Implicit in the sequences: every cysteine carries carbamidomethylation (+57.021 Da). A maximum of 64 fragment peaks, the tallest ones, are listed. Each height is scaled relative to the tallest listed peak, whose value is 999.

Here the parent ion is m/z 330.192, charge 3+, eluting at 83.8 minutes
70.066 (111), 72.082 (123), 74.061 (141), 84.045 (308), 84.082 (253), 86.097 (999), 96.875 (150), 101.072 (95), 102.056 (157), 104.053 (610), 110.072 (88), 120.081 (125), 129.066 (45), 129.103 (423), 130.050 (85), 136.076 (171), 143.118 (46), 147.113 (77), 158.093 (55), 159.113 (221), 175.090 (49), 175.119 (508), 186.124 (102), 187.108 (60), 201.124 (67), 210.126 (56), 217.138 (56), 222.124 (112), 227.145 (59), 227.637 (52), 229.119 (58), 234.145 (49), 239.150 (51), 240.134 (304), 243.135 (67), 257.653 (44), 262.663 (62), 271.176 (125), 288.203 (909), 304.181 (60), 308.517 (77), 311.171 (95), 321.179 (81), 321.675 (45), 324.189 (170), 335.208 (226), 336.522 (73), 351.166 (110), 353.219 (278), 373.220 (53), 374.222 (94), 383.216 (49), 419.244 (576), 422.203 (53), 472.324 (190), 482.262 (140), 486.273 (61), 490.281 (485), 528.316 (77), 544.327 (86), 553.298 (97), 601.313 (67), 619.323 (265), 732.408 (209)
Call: QKLEAMLR
Match probability: 99%
Formula: C42H77N13O12S | Calculated mass: 987.5535 Da | Intensity explained: 63% | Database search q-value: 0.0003
Peak identities: 175.119 -> y1; 288.203 -> y2; 419.244 -> y3; 210.126 -> y3++; 490.281 -> y4; 619.323 -> y5; 732.408 -> y6; 158.093 -> y1-NH3; 271.176 -> y2-NH3; 601.313 -> y5-H2O; 239.150 -> b2-H2O; 240.134 -> b2-NH3; 353.219 -> b3-NH3; 482.262 -> b4-NH3; 553.298 -> b5-NH3; 101.072 -> a1; 324.189 -> p-H2O+++; 243.135 -> internal-LE; 84.045 -> imm. E-H2O; 84.082 -> imm. K-NH3; 86.097 -> imm. L/I; 102.056 -> imm. E; 104.053 -> imm. M

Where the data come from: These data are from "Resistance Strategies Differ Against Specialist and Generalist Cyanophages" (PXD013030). Sample conditions: organism: Synechococcus; treatment: cyanophage infection. Enzyme used for proteolysis: trypsin. The peptide ions were fragmented by HCD; the mass spectrometer was Q Exactive.